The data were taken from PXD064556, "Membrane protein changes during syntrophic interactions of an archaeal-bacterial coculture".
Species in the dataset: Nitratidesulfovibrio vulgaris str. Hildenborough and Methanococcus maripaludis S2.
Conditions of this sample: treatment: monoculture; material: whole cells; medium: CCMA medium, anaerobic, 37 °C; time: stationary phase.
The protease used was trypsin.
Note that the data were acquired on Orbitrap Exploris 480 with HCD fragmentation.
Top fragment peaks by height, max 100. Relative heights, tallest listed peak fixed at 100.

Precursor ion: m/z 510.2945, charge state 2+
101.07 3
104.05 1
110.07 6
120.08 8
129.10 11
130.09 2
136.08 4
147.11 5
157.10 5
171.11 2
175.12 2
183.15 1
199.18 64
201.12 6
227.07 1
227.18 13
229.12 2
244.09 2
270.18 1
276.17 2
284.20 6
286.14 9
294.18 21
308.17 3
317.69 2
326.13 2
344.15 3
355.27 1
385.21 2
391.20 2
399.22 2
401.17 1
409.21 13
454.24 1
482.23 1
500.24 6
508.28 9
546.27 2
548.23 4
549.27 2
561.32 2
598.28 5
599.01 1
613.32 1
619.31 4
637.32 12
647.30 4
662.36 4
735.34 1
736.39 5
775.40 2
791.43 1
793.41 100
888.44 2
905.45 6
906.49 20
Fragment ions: 147.11 y1, 294.18 y2, 409.21 y3, 508.28 y4, 637.32 y5, 736.39 y6, 793.41 y7, 906.49 y8, 227.18 b2, 284.20 b3, 129.10 y1-H2O, 130.09 y1-NH3, 276.17 y2-H2O, 391.20 y3-H2O, 619.31 y5-H2O, 775.40 y7-H2O, 199.18 a2, 157.10 internal GV, 171.11 internal IG, 201.12 internal VE-CO, 229.12 internal VE, 270.18 internal IGV, 286.14 internal GVE, 326.13 internal EVD-H2O, 344.15 internal EVD, 385.21 internal GVEV, 399.22 internal IGVE, 120.08 F immonium
Rank 1: IIGVEVDFK
Conf.: very strong
Elemental formula: C48H78N10O14
Mass error: +4.5 ppm
Bond coverage: 8 of 8
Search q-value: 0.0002
Observed mass: 1018.574 Da
Residues whose order the peaks leave open: none